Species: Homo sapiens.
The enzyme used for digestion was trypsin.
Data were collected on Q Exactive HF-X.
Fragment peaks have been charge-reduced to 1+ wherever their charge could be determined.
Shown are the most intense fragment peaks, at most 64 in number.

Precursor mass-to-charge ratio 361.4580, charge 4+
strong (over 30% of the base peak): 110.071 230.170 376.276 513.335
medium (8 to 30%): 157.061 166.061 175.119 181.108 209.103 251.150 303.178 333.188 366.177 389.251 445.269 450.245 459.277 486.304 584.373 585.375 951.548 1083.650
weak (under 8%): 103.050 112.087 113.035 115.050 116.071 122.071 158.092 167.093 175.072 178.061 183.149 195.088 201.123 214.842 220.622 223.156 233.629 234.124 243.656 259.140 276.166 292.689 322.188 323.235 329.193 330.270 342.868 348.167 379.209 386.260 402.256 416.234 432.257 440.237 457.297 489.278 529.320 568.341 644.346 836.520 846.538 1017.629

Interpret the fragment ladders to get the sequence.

Precursor at m/z 361.4580 and 4+, hence neutral mass 1441.803 Da.

Reading the y ions from the C-terminus, with water plus a proton (19.018) as the start:
y1 175.119: +156.101 = R
y2 276.166: +101.047 = T
y3 333.188: +57.022 = G
y4 432.257: +99.069 = V
y5 489.278: +57.021 = G
y6 846.538: +357.260 = K(+229.16)
Whole peptide (MH+) minus the last y ion: 596.27 = a gap that this step does not resolve

b series (read from the N-terminus; start 1.007, a proton):
b2 251.150: +250.143 = maybe H + L/I; order not shown
b3 379.209: +128.059 = Q
b4 450.245: +71.036 = A

The complement of y 846.538 lies 147.03 from b 450.245: M(+15.99)

The steps fix <250.143>QAM(ox)K(tmt)GVGTR, where a mass stands for residues that they leave open.

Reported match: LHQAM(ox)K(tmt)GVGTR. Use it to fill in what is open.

- LH: calculated 250.143, observed 250.143
Peptide mass: 1441.803 Da (calculated).

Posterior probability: 99%
Fragment assignments: immonium H = 110.071, intact tag = 230.170, y1 = 175.119, b2 = 251.150, y3 = 333.188, b4 = 450.245, y1-NH3 = 158.092, b3 = 379.209, y2 = 276.166, y6 = 846.538, a2 = 223.156, immonium R-NH3 = 112.087, y2-NH3 = 259.140, y5 = 489.278, y4 = 432.257